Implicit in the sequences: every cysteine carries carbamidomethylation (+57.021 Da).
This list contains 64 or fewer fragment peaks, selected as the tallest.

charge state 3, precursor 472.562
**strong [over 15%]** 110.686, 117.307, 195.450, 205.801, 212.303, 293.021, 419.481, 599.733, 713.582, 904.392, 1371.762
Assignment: SEDKSLEDFFAK
Est. probability: 60%
Measured neutral mass: 1414.664 Da
Annotation: 904.392 (b8)

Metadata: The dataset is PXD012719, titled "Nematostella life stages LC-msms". The sample material stems from Nematostella vectensis. The study compares proteomes, especially toxin abundances, across life stages of the sea anemone Nematostella vectensis. Unfertilized eggs (4 replicates) were re-run separately from other stages to avoid carry-over of abundant adult toxins, and one adult female sample was re-run for comparability with the earlier dataset. Enzyme: trypsin. The measurements were made on Q Exactive. Processing: isotope clusters collapsed and converted to charge 1; other peaks left as measured.